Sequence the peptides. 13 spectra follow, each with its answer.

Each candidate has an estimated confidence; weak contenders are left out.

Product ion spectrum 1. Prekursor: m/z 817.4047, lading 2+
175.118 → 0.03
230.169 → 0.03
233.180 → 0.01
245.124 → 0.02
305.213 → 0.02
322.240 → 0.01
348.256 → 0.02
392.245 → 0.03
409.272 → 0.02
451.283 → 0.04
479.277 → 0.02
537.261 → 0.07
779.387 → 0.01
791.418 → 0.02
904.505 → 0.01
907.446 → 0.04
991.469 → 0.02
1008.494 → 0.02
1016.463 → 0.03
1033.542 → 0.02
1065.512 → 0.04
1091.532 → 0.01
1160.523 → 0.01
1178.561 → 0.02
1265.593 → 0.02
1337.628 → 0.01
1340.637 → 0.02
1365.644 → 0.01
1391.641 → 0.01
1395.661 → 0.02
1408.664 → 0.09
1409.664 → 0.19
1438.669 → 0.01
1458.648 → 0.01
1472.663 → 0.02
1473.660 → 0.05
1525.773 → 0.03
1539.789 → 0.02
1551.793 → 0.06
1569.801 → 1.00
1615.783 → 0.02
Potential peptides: {"[TMTpro]-SSM[Oxidation]TQLESSTSR": "90%"}
Theoretical neutral mass: 1632.7950 Da
Explained intensity: 18%
Bond coverage: 7 of 11
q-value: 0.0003
Precursor neutral mass: 1632.795 Da
Matched peaks: {"y1 +R": 175.118, "y5": 537.261, "y7 +LE": 779.387, "y8 +Q": 907.446, "y9 +T": 1008.494, "b1 +[TMTpro]-S": 392.245, "b2 +S": 479.277, "y2-NH3": 245.124, "y9-NH3": 991.469, "y10-CH4SO": 1091.532, "y11-CH4SO": 1178.561, "b5-CH4SO": 791.418, "b6-CH4SO": 904.505, "b7-CH4SO": 1033.542, "a2": 451.283, "cleaved tag": 305.213}

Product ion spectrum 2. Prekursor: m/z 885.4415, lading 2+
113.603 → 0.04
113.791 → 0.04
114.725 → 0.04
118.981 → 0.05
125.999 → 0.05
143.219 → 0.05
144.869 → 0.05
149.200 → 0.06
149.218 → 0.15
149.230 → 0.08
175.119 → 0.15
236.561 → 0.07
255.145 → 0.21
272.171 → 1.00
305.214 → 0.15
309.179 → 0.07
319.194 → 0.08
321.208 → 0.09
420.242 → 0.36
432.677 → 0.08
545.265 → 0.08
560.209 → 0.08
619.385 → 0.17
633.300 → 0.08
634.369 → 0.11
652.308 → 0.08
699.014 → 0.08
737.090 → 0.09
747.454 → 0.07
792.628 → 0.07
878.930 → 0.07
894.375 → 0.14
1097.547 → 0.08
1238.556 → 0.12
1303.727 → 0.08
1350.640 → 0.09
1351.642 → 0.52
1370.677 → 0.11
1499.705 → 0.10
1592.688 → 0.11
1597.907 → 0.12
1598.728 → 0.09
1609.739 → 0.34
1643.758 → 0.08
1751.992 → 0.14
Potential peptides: {"[+304.2071]-DITLEC[+45.9877]ISSGEPR": "90%"}
Precursor neutral mass: 1768.868 Da
Matched peaks: {"y1 +R": 175.119, "y2 +P": 272.171, "y5 +SGE": 545.265, "y8 +C[+45.9877]IS": 894.375, "y12": 1350.640, "b1 +[+304.2071]-D": 420.242, "b3 +IT": 634.369, "b4 +L": 747.454, "y2-NH3": 255.145, "b10-H2O": 1351.642, "cleaved tag": 305.214}

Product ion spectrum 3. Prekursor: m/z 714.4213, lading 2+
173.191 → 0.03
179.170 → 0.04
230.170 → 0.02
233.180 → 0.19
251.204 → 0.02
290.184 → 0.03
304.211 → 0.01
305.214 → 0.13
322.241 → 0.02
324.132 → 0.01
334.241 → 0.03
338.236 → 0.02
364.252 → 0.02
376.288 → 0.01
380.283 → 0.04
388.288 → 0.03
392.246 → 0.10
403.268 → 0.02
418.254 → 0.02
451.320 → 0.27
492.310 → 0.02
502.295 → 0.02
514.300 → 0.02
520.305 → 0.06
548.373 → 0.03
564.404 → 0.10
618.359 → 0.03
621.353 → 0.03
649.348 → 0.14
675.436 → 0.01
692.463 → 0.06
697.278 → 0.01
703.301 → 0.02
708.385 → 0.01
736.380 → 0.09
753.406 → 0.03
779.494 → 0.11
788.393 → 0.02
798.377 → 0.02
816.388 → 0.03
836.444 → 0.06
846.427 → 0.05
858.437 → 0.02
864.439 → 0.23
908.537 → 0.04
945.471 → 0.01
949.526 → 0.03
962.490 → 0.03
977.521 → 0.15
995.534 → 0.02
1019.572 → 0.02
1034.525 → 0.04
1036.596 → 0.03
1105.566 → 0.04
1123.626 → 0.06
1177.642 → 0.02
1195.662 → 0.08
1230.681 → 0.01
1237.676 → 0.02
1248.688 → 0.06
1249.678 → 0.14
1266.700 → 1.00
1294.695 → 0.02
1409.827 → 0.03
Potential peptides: {"[TMTpro]-SQESQIK[TMTpro]": "99%"}
Theoretical neutral mass: 1426.8277 Da
Explained intensity: 43%
Bond coverage: 6 of 6
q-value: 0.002
Precursor neutral mass: 1426.828 Da
Matched peaks: {"y1 +K[TMTpro]": 451.320, "y2 +I": 564.404, "y3 +Q": 692.463, "y4 +S": 779.494, "y5 +E": 908.537, "y6 +Q": 1036.596, "b1 +[TMTpro]-S": 392.246, "b2 +Q": 520.305, "b3 +E": 649.348, "b4 +S": 736.380, "b5 +Q": 864.439, "b6 +I": 977.521, "y3-NH3": 675.436, "y6-NH3": 1019.572, "b2-H2O": 502.295, "b5-H2O": 846.427, "a1": 364.252, "a2": 492.310, "a3": 621.353, "a4": 708.385, "a5": 836.444, "a6": 949.526, "cleaved tag": 305.214}

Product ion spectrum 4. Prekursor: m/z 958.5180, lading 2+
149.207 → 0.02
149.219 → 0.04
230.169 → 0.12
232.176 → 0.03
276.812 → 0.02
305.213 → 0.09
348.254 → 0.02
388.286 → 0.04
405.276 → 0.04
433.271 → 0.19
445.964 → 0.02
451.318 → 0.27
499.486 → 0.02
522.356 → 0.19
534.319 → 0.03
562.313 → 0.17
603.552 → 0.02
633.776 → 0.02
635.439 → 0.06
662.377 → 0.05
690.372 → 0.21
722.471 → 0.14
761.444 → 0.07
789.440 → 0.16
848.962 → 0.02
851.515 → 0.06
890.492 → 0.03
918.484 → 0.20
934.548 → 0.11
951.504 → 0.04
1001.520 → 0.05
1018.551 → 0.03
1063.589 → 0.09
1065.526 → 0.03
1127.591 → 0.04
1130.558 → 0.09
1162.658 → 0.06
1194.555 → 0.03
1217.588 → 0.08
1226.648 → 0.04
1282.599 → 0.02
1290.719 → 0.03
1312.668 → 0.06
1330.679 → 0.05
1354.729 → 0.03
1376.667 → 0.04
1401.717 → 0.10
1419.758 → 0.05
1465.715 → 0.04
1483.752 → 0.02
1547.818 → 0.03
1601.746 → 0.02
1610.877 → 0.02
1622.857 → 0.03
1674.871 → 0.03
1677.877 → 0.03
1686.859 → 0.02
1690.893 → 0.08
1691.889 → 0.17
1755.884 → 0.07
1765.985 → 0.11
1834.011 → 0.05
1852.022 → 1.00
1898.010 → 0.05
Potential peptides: {"[TMTpro]-QEQVEM[Oxidation]ESLAK[TMTpro]": "99%"}
Theoretical neutral mass: 1915.0218 Da
Explained intensity: 56%
Bond coverage: 10 of 10
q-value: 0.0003
Precursor neutral mass: 1915.021 Da
Matched peaks: {"y1 +K[TMTpro]": 451.318, "y2 +A": 522.356, "y3 +L": 635.439, "y4 +S": 722.471, "y5 +E": 851.515, "y7 +EM[Oxidation]": 1127.591, "y8 +V": 1226.648, "y10 +EQ": 1483.752, "b1 +[TMTpro]-Q": 433.271, "b2 +E": 562.313, "b3 +Q": 690.372, "b4 +V": 789.440, "b5 +E": 918.484, "b6 +M[Oxidation]": 1065.526, "b7 +E": 1194.555, "b10 +SLA": 1465.715, "y6-CH4SO": 934.548, "y7-CH4SO": 1063.589, "y8-CH4SO": 1162.658, "y9-CH4SO": 1290.719, "y10-CH4SO": 1419.758, "b6-CH4SO": 1001.520, "b7-CH4SO": 1130.558, "b8-CH4SO": 1217.588, "b9-CH4SO": 1330.679, "b9-H2O": 1376.667, "b10-CH4SO": 1401.717, "a1": 405.276, "a2": 534.319, "a3": 662.377, "a4": 761.444, "a5": 890.492, "cleaved tag": 305.213}

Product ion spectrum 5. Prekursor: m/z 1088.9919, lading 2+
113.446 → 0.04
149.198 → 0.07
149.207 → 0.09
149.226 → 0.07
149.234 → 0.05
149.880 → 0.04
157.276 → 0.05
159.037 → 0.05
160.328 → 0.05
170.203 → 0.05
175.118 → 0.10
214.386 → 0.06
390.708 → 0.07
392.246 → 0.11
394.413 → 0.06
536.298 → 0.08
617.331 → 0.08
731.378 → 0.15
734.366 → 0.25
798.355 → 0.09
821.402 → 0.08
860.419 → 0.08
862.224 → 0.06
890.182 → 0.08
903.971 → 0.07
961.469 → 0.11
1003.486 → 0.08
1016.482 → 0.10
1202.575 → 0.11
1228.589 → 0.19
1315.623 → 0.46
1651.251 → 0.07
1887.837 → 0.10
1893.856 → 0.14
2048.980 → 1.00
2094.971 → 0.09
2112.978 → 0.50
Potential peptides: {"[TMTpro]-SGSM[Oxidation]DSPM[Oxidation]STENNSQLR": "99%"}
Theoretical neutral mass: 2175.9697 Da
Explained intensity: 34%
Bond coverage: 8 of 16
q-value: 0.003
Precursor neutral mass: 2175.969 Da
Matched peaks: {"y1 +R": 175.118, "y5": 617.331, "y6 +N": 731.378, "y7 +E": 860.419, "y8 +T": 961.469, "b1 +[TMTpro]-S": 392.246, "b3 +GS": 536.298, "b5 +M[Oxidation]D": 798.355, "y11-CH4SO": 1228.589, "y12-CH4SO": 1315.623, "b5-CH4SO": 734.366}

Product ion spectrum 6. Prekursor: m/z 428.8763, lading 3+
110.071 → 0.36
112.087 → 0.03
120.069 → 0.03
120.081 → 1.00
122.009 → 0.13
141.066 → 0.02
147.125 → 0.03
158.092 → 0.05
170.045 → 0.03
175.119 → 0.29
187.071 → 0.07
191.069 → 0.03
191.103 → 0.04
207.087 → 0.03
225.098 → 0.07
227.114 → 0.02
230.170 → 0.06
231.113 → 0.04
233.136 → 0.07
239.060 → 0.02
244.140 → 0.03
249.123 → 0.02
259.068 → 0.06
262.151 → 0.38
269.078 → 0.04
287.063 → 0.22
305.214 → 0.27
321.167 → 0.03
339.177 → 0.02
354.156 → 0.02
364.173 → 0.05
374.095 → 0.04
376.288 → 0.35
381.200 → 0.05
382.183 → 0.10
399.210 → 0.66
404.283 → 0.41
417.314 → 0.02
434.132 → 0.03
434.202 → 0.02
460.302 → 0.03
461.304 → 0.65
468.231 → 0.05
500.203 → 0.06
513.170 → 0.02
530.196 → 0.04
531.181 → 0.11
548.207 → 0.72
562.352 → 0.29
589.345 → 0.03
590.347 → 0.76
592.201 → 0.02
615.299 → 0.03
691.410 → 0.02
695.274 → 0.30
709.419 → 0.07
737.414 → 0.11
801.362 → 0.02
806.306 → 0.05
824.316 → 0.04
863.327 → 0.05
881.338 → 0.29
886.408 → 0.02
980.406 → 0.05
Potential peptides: {"[+304.2071]-VGEFC[+45.9877]HSR": "90%"}
Precursor neutral mass: 1283.607 Da
Matched peaks: {"y1 +R": 175.119, "y2 +S": 262.151, "y3 +H": 399.210, "y4 +C[+45.9877]": 548.207, "y5 +F": 695.274, "y6 +E": 824.316, "y7 +G": 881.338, "b1 +[+304.2071]-V": 404.283, "b2 +G": 461.304, "b3 +E": 590.347, "b4 +F": 737.414, "b5 +C[+45.9877]": 886.408, "y1-NH3": 158.092, "y2-H2O": 244.140, "y3-H2O": 381.200, "y3-NH3": 382.183, "y3-H2O++": 191.103, "y4-H2O": 530.196, "y4-NH3": 531.181, "y6-H2O": 806.306, "y7-H2O": 863.327, "a1": 376.288, "a3": 562.352, "a4": 709.419, "GE internal": 187.071, "HS-H2O internal": 207.087, "HS internal": 225.098, "C[+45.9877]H-CO internal": 259.068, "C[+45.9877]H internal": 287.063, "C[+45.9877]HS internal": 374.095, "FC[+45.9877]H internal": 434.132, "immonium H": 110.071, "immonium R-NH3": 112.087, "immonium F": 120.081, "cleaved tag": 305.214}

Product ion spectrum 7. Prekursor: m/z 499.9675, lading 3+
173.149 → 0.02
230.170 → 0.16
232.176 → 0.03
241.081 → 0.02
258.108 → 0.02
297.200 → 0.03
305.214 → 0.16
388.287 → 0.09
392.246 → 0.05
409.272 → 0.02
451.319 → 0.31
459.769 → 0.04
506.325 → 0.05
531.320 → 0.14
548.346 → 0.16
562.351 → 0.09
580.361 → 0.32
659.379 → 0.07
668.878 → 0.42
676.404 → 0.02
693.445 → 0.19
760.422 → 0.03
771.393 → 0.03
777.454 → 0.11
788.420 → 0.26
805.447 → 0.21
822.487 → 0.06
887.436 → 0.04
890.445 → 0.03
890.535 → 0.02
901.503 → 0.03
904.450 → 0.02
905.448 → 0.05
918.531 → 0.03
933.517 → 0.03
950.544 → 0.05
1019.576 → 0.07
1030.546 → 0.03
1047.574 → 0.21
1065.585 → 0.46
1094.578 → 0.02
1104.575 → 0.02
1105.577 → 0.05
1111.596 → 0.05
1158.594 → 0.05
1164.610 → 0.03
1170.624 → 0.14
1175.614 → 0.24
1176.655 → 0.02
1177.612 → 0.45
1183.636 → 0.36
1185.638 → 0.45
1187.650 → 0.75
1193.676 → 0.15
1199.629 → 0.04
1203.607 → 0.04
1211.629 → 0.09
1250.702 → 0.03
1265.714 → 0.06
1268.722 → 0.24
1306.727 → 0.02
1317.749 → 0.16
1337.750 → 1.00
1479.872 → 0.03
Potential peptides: {"[TMTpro]-SRQELEK[TMTpro]": "99%"}
Theoretical neutral mass: 1496.8808 Da
Explained intensity: 31%
Bond coverage: 6 of 6
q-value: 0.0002
Precursor neutral mass: 1496.881 Da
Matched peaks: {"y1 +K[TMTpro]": 451.319, "y2 +E": 580.361, "y3 +L": 693.445, "y4 +E": 822.487, "y5 +Q": 950.544, "b1 +[TMTpro]-S": 392.246, "b2 +R": 548.346, "b3 +Q": 676.404, "b4 +E": 805.447, "b5 +L": 918.531, "b5++": 459.769, "b6 +E": 1047.574, "y2-H2O": 562.351, "y5-NH3": 933.517, "b2-NH3": 531.320, "b3-NH3": 659.379, "b4-NH3": 788.420, "b5-NH3": 901.503, "b6-NH3": 1030.546, "a4": 777.454, "a5": 890.535, "a6": 1019.576, "cleaved tag": 305.214}

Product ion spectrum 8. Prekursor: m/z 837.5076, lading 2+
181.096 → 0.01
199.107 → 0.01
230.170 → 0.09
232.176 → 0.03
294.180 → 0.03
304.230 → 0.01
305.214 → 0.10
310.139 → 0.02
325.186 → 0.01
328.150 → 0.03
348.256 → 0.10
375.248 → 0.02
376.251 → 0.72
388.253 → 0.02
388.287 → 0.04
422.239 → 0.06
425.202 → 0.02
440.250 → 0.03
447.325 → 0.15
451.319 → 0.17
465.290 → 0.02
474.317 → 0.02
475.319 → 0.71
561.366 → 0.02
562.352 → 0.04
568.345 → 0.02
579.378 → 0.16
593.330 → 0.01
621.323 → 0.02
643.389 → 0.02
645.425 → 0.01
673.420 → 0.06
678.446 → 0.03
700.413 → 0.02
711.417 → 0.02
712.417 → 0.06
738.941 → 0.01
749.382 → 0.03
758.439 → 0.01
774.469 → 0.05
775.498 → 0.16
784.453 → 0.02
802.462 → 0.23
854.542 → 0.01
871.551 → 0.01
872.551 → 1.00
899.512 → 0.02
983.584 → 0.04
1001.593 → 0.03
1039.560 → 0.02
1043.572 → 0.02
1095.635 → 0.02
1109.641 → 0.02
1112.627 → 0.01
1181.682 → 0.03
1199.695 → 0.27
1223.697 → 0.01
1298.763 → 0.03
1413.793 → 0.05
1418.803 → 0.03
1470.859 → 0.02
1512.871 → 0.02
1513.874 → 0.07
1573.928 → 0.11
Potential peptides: {"[TMTpro]-AVPTEPPVQK[TMTpro]": "99%"}
Theoretical neutral mass: 1673.0009 Da
Explained intensity: 83%
Bond coverage: 8 of 9
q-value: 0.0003
Precursor neutral mass: 1673.001 Da
Matched peaks: {"y1 +K[TMTpro]": 451.319, "y2 +Q": 579.378, "y3 +V": 678.446, "y4 +P": 775.498, "y5 +P": 872.551, "y6 +E": 1001.593, "y8 +PT": 1199.695, "y9 +V": 1298.763, "b1 +[TMTpro]-A": 376.251, "b2 +V": 475.319, "b4 +PT": 673.420, "b5 +E": 802.462, "b6 +P": 899.512, "b8 +PV": 1095.635, "b9 +Q": 1223.697, "y2-H2O": 561.366, "y2-NH3": 562.352, "y6-H2O": 983.584, "y8-H2O": 1181.682, "b5-H2O": 784.453, "a1": 348.256, "a2": 447.325, "a4": 645.425, "a5": 774.469, "PT-H2O internal": 181.096, "PT internal": 199.107, "PPV internal": 294.180, "PTE-H2O internal": 310.139, "PVQ internal": 325.186, "PTE internal": 328.150, "PPVQ internal": 422.239, "PTEP internal": 425.202, "PTEPPV internal": 621.323, "cleaved tag": 305.214}

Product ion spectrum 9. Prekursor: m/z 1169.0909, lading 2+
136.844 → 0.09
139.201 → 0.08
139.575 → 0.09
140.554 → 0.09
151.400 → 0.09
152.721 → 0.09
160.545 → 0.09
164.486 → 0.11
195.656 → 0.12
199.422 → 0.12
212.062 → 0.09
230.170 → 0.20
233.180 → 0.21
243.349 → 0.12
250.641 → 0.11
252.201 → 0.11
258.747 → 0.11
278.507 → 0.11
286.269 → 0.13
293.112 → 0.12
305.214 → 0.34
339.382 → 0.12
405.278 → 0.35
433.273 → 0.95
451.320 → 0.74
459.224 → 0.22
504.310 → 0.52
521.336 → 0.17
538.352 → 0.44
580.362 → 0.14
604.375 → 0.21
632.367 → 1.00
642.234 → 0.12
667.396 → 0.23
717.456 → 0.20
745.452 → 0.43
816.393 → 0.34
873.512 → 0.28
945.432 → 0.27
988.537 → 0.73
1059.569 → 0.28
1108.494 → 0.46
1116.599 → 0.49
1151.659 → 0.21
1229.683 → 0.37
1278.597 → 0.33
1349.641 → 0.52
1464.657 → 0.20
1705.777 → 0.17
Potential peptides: {"[+304.2071]-QAQLQDAGIYEC[+45.9877]ESK[+304.2071]": "90%"}
Precursor neutral mass: 2336.167 Da
Matched peaks: {"y1 +K[+304.2071]": 451.320, "y2 +S": 538.352, "y3 +E": 667.396, "y4 +C[+45.9877]": 816.393, "y5 +E": 945.432, "y6 +Y": 1108.494, "y8 +GI": 1278.597, "y9 +A": 1349.641, "y10 +D": 1464.657, "b1 +[+304.2071]-Q": 433.273, "b2 +A": 504.310, "b3 +Q": 632.367, "b4 +L": 745.452, "b5 +Q": 873.512, "b6 +D": 988.537, "b7 +A": 1059.569, "b8 +G": 1116.599, "b9 +I": 1229.683, "a1": 405.278, "a3": 604.375, "a4": 717.456, "YE internal": 293.112, "cleaved tag": 305.214}

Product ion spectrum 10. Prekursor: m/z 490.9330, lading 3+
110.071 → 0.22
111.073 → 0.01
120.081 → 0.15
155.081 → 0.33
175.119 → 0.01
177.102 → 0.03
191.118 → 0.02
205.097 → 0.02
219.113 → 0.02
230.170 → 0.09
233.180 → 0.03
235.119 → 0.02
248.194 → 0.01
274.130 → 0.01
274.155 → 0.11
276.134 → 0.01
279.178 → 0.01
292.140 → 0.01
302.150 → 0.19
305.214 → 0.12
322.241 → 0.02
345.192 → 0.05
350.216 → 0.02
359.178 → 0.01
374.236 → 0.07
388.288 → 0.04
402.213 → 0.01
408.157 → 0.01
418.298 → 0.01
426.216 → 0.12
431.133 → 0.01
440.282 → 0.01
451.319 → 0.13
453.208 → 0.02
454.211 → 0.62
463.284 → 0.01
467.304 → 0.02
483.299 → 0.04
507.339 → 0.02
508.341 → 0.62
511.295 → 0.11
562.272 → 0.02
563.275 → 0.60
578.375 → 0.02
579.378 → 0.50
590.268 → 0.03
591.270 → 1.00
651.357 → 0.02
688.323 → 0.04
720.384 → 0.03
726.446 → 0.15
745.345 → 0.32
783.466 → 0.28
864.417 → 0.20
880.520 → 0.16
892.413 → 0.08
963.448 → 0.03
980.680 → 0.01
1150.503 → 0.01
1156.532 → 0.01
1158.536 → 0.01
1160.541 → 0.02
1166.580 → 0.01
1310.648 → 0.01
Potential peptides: {"[+304.2071]-C[+45.9877]HPGFAGK[+304.2071]": "90%"}
Precursor neutral mass: 1469.777 Da
Matched peaks: {"y1 +K[+304.2071]": 451.319, "y2 +G": 508.341, "y3 +A": 579.378, "y4 +F": 726.446, "y5 +G": 783.466, "y6 +P": 880.520, "b1 +[+304.2071]-C[+45.9877]": 454.211, "b2 +H": 591.270, "b3 +P": 688.323, "b4 +G": 745.345, "b5 +F": 892.413, "b6 +A": 963.448, "a1": 426.216, "a2": 563.275, "a5": 864.417, "PG internal": 155.081, "GF-CO internal": 177.102, "FA-CO internal": 191.118, "GF internal": 205.097, "FA internal": 219.113, "HP internal": 235.119, "GFA internal": 276.134, "HPG internal": 292.140, "PGF internal": 302.150, "immonium H": 110.071, "immonium F": 120.081, "cleaved tag": 305.214, "immonium H M+1": 111.073}

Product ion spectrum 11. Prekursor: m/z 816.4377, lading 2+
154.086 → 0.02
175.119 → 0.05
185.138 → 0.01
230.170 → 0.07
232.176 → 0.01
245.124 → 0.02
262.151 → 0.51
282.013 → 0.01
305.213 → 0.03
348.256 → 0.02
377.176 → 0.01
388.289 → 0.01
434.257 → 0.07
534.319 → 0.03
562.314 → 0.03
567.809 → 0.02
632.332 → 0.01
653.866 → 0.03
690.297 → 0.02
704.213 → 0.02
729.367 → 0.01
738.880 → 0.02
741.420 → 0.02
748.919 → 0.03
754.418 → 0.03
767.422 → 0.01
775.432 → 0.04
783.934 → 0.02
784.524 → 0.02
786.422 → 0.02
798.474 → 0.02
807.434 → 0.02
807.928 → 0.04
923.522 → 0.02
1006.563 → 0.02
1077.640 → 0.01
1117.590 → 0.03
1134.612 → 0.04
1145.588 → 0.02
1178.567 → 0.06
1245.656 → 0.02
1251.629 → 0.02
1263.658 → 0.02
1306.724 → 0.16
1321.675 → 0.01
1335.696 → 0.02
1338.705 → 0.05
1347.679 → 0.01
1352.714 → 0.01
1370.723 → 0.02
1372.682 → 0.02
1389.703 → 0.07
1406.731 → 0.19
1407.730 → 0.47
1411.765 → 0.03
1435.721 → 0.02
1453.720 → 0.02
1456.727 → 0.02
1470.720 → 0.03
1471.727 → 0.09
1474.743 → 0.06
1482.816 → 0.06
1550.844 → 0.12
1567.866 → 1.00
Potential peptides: {"[TMTpro]-EQM[Oxidation]K[TMTpro]NDSR": "99%"}
Theoretical neutral mass: 1630.8594 Da
Explained intensity: 27%
Bond coverage: 6 of 7
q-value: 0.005
Precursor neutral mass: 1630.861 Da
Matched peaks: {"y1 +R": 175.119, "y2 +S": 262.151, "y3 +D": 377.176, "y5 +K[TMTpro]N": 923.522, "b1 +[TMTpro]-E": 434.257, "b2 +Q": 562.314, "b6": 1370.723, "y2-NH3": 245.124, "y6-CH4SO": 1006.563, "y7-CH4SO": 1134.612, "b6-CH4SO": 1306.724, "b6-H2O": 1352.714, "a2": 534.319, "precursor-H2O++": 807.434, "precursor-NH3++": 807.928, "cleaved tag": 305.213}

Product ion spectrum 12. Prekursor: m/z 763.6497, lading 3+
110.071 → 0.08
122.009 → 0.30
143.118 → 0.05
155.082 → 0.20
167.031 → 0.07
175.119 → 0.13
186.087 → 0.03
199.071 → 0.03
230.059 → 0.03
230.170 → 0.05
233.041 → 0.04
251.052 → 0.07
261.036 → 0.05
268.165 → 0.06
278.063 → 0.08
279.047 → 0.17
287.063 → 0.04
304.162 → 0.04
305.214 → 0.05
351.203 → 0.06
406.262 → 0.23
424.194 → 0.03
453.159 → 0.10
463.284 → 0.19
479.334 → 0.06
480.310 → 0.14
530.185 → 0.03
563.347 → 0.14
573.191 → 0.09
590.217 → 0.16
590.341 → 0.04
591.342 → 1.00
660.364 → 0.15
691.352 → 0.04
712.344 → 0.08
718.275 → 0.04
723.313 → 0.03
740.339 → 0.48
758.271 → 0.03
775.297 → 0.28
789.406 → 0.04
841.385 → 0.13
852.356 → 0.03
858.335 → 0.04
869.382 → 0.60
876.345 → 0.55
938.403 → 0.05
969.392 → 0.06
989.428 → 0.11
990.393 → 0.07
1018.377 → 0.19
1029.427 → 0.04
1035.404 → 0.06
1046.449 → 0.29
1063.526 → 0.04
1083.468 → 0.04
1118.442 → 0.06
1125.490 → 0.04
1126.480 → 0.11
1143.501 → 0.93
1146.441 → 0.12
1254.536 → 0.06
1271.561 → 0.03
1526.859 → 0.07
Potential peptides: {"[+304.2071]-TGQC[+45.9877]EC[+45.9877]QPGITGQHC[+45.9877]ER": "90%"}
Precursor neutral mass: 2287.927 Da
Matched peaks: {"y1 +R": 175.119, "y2 +E": 304.162, "y3 +C[+45.9877]": 453.159, "y4 +H": 590.217, "y5 +Q": 718.275, "y6 +G": 775.297, "y7 +T": 876.345, "y8 +I": 989.428, "y9 +G": 1046.449, "y10 +P": 1143.501, "y11 +Q": 1271.561, "b1 +[+304.2071]-T": 406.262, "b2 +G": 463.284, "b3 +Q": 591.342, "b4 +C[+45.9877]": 740.339, "b5 +E": 869.382, "b6 +C[+45.9877]": 1018.377, "b7 +Q": 1146.441, "y4-NH3": 573.191, "y6-NH3": 758.271, "y7-H2O": 858.335, "y9-NH3": 1029.427, "y10-H2O": 1125.490, "y10-NH3": 1126.480, "y11-NH3": 1254.536, "b4-NH3": 723.313, "b5-NH3": 852.356, "a3": 563.347, "a4": 712.344, "a5": 841.385, "a7": 1118.442, "PG internal": 155.082, "GQ internal": 186.087, "C[+45.9877]E-CO internal": 251.052, "C[+45.9877]E-H2O internal": 261.036, "PGI internal": 268.165, "QC[+45.9877] internal": 278.063, "C[+45.9877]E internal": 279.047, "HC[+45.9877] internal": 287.063, "TGQH internal": 424.194, "immonium H": 110.071, "cleaved tag": 305.214}

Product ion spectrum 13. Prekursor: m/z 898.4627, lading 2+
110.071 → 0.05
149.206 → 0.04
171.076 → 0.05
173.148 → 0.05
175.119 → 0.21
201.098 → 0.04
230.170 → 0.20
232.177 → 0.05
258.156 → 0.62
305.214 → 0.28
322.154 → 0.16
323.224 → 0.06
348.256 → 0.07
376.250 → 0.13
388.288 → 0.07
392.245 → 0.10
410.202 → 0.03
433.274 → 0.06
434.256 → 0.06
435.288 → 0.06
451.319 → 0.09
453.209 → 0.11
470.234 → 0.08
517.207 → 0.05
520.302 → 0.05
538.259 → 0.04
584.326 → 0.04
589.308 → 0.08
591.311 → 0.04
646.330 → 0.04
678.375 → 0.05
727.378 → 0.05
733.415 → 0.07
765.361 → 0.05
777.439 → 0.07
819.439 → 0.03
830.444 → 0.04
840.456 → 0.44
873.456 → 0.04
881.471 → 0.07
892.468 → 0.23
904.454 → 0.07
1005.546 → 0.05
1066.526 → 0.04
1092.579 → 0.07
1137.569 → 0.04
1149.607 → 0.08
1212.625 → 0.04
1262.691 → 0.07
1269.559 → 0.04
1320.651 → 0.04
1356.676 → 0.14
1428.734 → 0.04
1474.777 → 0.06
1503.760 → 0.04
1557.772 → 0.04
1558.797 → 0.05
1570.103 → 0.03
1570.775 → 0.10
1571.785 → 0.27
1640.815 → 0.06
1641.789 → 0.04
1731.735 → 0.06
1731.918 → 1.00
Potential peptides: {"[TMTpro]-AGSGTVDISGLPDM[Oxidation]R": "99%"}
Theoretical neutral mass: 1794.9107 Da
Explained intensity: 47%
Bond coverage: 12 of 14
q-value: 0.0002
Precursor neutral mass: 1794.911 Da
Matched peaks: {"y1 +R": 175.119, "y2 +M[Oxidation]": 322.154, "y8": 904.454, "b1 +[TMTpro]-A": 376.250, "b2 +G": 433.274, "b3 +S": 520.302, "b5 +GT": 678.375, "b6 +V": 777.439, "b7 +D": 892.468, "b8 +I": 1005.546, "b9 +S": 1092.579, "b10 +G": 1149.607, "b11 +L": 1262.691, "b13 +PD": 1474.777, "y2-CH4SO": 258.156, "y4-CH4SO": 470.234, "y4-NH3": 517.207, "y8-CH4SO": 840.456, "y12-CH4SO": 1212.625, "y14-CH4SO": 1356.676, "a1": 348.256, "cleaved tag": 305.214}

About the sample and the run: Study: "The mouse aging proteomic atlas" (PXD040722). The sample was sourced from Mus musculus. Proteolysis was carried out with trypsin. Data were collected on Orbitrap Fusion Lumos.